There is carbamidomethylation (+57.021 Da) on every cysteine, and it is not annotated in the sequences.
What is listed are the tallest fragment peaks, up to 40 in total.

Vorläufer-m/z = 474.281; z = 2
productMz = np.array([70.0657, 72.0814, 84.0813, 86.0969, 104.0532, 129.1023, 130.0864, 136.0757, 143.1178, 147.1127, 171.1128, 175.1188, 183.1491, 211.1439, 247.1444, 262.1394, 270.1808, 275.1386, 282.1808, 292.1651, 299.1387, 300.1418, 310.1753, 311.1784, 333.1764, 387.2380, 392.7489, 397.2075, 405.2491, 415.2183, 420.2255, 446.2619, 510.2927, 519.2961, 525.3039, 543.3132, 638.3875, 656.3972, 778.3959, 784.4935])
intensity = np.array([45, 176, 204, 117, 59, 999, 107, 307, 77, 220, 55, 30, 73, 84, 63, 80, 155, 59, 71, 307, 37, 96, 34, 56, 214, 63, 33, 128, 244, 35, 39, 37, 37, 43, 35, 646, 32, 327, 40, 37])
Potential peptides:
  YKIPIADK | secure
Theoretical neutral mass: 946.5488 Da
Share of listed intensity explained: 81%
Bond coverage: 7 of 7
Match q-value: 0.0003
Protein's organism: Segatella baroniae
Order not shown by the fragments: none
Peak identities: 147.1127 is y1; 262.1394 is y2; 333.1764 is y3; 446.2619 is y4; 543.3132 is y5; 656.3972 is y6; 784.4935 is y7; 392.7489 is y7²⁺; 292.1651 is b2; 405.2491 is b3; 129.1023 is y1-H2O; 130.0864 is y1-NH3; 525.3039 is y5-H2O; 638.3875 is y6-H2O; 275.1386 is b2-NH3; 387.2380 is b3-H2O; 183.1491 is internal-IP-CO; 211.1439 is internal-IP; 282.1808 is internal-PIA; 397.2075 is internal-PIAD; 70.0657 is immonium P; 84.0813 is immonium K-NH3; 86.0969 is immonium L/I; 136.0757 is immonium Y

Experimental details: Source species: Segatella baroniae B14. Sample conditions: strain: B14; material: cells; medium: M2-B. Cleaved with trypsin. Which instrument and fragmentation? Q Exactive HF and HCD.